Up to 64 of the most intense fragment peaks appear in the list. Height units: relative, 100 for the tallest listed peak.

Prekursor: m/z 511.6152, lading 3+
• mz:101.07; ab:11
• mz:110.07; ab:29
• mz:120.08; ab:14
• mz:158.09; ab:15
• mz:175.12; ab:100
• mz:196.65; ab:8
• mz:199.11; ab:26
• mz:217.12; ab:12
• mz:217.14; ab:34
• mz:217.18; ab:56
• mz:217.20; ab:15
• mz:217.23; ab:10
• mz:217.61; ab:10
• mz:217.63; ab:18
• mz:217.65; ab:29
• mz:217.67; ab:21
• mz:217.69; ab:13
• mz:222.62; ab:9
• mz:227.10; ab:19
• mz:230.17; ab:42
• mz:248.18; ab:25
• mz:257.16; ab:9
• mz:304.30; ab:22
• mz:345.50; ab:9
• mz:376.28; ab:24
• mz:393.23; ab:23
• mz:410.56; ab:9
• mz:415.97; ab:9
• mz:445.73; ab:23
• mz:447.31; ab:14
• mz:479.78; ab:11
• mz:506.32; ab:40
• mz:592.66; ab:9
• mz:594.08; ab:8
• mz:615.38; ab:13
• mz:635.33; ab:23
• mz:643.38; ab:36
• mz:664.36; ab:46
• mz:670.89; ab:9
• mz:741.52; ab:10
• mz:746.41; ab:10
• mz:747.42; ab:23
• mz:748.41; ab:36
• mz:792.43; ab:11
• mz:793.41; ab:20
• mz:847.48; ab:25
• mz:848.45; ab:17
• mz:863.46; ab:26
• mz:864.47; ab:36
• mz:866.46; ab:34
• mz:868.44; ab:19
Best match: (+229.16)-YIHPEGC(+57.02)AK(+229.16)
Estimated confidence: almost certain, 99%
Chemical formula: C63[13C]8H111N15[15N]2O18S
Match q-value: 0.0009
From protein: Myosin phosphatase Rho interacting protein (Mprip, A0A0G2JUR5)
Residues: 1331-1339
Precursor neutral mass: 1531.824 Da
Residues the ladder does not order: G6-C7
Ions assigned: 664.36 y4 | 230.17 tag ion | 506.32 b2 | 643.38 b3 | 110.07 imm H | 376.28 y1 | 445.73 y6^2 | 393.23 b1 | 793.41 y5 | 447.31 y2 | 615.38 a3

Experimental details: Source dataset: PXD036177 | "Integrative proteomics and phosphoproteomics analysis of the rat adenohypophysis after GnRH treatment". The specimen is from Rattus norvegicus. The digesting enzyme was trypsin. Fragmentation was carried out by HCD, with Q Exactive HF as the instrument.